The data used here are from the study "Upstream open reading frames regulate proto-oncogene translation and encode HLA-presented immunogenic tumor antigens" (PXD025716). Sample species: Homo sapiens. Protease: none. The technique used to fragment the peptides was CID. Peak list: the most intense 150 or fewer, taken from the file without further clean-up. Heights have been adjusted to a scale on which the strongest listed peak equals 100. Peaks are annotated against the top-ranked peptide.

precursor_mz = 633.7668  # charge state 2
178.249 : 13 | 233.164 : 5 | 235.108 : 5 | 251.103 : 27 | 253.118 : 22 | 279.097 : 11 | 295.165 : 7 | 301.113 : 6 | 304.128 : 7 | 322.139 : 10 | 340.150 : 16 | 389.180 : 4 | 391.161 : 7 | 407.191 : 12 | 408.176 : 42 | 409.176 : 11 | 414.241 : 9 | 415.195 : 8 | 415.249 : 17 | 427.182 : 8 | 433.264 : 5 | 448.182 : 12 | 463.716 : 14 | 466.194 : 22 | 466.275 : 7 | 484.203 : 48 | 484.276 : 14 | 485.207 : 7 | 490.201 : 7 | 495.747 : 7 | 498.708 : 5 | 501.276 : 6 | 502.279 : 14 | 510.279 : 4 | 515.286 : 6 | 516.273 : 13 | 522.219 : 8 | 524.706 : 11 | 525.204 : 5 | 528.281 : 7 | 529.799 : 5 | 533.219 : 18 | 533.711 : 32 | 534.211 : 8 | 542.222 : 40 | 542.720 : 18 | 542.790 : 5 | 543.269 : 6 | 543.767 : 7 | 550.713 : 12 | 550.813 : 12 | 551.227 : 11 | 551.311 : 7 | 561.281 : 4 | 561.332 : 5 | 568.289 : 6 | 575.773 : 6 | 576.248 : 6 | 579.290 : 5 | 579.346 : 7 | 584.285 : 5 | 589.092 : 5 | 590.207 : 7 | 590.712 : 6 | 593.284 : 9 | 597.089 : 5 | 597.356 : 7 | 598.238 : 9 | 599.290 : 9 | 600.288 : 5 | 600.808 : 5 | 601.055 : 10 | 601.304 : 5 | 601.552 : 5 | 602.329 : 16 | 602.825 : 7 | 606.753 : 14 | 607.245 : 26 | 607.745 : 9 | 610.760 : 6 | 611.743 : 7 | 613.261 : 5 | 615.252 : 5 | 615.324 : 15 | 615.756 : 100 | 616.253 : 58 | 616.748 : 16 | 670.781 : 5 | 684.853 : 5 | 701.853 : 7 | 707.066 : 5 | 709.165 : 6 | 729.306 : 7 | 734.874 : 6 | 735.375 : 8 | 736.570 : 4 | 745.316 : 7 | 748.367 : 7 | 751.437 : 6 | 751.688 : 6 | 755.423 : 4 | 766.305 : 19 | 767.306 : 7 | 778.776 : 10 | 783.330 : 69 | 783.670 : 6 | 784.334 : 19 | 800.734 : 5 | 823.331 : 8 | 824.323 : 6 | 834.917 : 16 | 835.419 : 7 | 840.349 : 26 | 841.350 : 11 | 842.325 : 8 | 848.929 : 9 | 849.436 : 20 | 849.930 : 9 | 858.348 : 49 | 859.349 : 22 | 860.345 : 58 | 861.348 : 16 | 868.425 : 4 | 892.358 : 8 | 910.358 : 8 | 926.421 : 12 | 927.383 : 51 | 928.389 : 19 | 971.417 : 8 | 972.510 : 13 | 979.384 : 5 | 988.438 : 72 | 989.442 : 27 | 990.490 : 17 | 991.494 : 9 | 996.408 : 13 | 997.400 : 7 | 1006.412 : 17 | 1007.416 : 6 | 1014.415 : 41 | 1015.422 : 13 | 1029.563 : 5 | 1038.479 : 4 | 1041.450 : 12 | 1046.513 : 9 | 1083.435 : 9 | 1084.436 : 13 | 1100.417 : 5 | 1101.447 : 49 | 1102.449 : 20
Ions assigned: 253.118: y2 +SF, 340.150: y3 +S, 427.182: y4 +S, 484.203: y5 +G, 745.316: y7 +NF, 860.345: y8 +D, 988.438: y9 +K, 576.248: y10++ +Y, 279.097: b2 +DY, 407.191: b3 +K, 522.219: b4 +D, 783.330: b6 +NF, 840.349: b7 +G, 927.383: b8 +S, 1014.415: b9 +S, 1101.447: b10 +S, 551.227: b10++, 235.108: y2-H2O, 322.139: y3-H2O, 466.194: y5-H2O, 613.261: y6-H2O, 842.325: y8-H2O, 971.417: y9-NH3, 389.180: b3-H2O, 766.305: b6-NH3, 823.331: b7-NH3, 910.358: b8-NH3, 996.408: b9-H2O, 498.708: b9-H2O++, 1083.435: b10-H2O, 542.222: b10-H2O++, 251.103: a2, 485.207: y5 M+1, 542.720: b10-H2O++ M+1, 767.306: b6-NH3 M+1, 784.334: b6 M+1, 841.350: b7 M+1, 861.348: y8 M+1, 928.389: b8 M+1, 989.442: y9 M+1, 1015.422: b9 M+1, 1102.449: b10 M+1
Assignment: DYKDNFGSSSF (confidence 0.99)
Theoretical neutral mass: 1265.5200 Da
Precursor mass error: -0.8 ppm
Matched intensity: 43%
Source protein: Cyclin-dependent kinase 13 (CDK13, Q14004)
Taxon: Homo sapiens
Observed mass: 1265.519 Da